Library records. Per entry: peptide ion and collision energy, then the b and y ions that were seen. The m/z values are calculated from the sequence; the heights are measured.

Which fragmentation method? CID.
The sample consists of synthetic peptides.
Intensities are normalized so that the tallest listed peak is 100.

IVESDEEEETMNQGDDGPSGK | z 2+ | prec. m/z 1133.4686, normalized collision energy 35
388.219 3 y4
445.241 29 y5
544.261 5 b5
560.267 18 y6
603.756 1 y12++
673.304 6 b6
675.294 18 y7
732.316 56 y8
732.799 7 y14++
797.320 3 y15++
802.346 18 b7
860.374 15 y9
931.389 17 b8
962.871 27 y18++
974.417 100 y10
1027.392 27 y19++
1060.432 23 b9
1105.458 52 y11
1161.479 15 b10
1206.505 85 y12
1292.520 37 b11
1335.548 39 y13
1406.563 14 b12
1464.591 29 y14
1534.621 24 b13
1591.643 11 b14
1593.633 10 y15
1706.670 9 b15
1722.676 14 y16
1821.697 15 b16
1837.703 1 y17
1878.718 3 b17
1924.735 4 y18

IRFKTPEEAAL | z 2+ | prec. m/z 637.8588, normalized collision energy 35
270.192 6 b2
403.219 1 y4
417.261 2 b3
436.753 6 b7++
501.274 15 b8++
532.261 3 y5
536.793 22 b9++
545.356 21 b4
572.311 66 b10++
581.317 11 y10++
629.314 100 y6
646.404 8 b5
730.362 6 y7
743.456 3 b6
872.499 9 b7
1001.541 5 b8
1005.525 3 y9
1072.579 2 b9

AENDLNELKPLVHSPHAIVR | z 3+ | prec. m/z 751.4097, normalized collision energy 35
229.658 2 y4++
274.187 2 y2
298.187 6 y5++
315.130 4 b3
346.714 7 y6++
387.271 5 y3
390.230 6 y7++
430.157 11 b4
458.309 14 y4
508.293 9 y9++
514.256 6 b9++
543.241 12 b5
562.783 3 b10++
564.835 3 y10++
595.367 10 y5
613.362 85 y11++
619.325 5 b11++
657.284 8 b6
668.859 22 b12++
677.409 43 y12++
692.420 77 y6
733.951 100 y13++
737.388 30 b13++
779.452 37 y7
780.904 37 b14++
786.326 8 b7
798.473 22 y14++
829.431 3 b15++
855.494 58 y15++
897.960 4 b16++
899.411 15 b8
912.036 7 y16++
916.511 22 y8
933.479 6 b17++
969.550 19 y17++
990.021 11 b18++
1015.580 7 y9
1026.571 26 y18++
1027.505 31 b9
1039.555 10 b19++
1091.092 4 y19++
1128.664 8 y10
1225.716 11 y11
1237.642 5 b11
1336.711 5 b12
1473.770 2 b13

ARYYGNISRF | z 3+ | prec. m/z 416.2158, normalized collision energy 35
166.086 6 y1
228.146 4 b2
261.655 21 y4++
277.640 1 b4++
306.150 11 b5++
318.677 8 y5++
322.187 25 y2
347.188 2 y6++
363.172 34 b6++
391.209 4 b3
409.219 100 y3
419.714 11 b7++
463.230 3 b8++
522.303 32 y4
541.281 7 b9++
554.272 9 b4
611.294 13 b5
636.346 3 y5
725.337 30 b6

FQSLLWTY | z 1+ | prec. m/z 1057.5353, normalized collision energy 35
363.166 3 b3
469.208 7 y3
476.250 5 b4
582.292 7 y4
589.334 33 b5
695.376 5 y5
775.414 100 b6
782.408 9 y6
876.461 76 b7
910.467 5 y7

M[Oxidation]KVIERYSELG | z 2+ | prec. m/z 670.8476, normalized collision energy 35
276.138 9 b2
375.206 15 b3
468.752 2 b7++
488.290 5 b4
512.268 6 b8++
568.261 10 y5
576.790 57 b9++
597.330 6 y10++
617.333 7 b5
633.332 100 b10++
724.362 9 y6
773.434 4 b6
853.405 18 y7
936.497 4 b7
966.489 50 y8
1023.529 4 b8
1065.557 32 y9
1152.572 5 b9

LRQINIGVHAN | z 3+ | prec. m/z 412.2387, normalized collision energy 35
249.127 6 y5++
256.171 3 b4++
270.192 2 b2
305.669 14 y6++
313.193 46 b5++
341.157 9 y3
362.690 8 y7++
369.735 49 b6++
398.251 12 b3
440.225 25 y4
483.262 2 y9++
497.247 100 y5
511.335 11 b4
516.309 3 b9++
551.828 3 b10++
561.312 2 y10++
610.331 30 y6
625.378 31 b5
724.374 6 y7
738.462 3 b6

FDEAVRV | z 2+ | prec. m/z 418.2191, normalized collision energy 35
263.103 69 b2
274.187 28 y2
344.685 1 y6++
359.680 30 b6++
373.256 33 y3
392.145 21 b3
444.293 38 y4
463.182 14 b4
562.251 8 b5
573.336 100 y5
688.362 15 y6
718.352 10 b6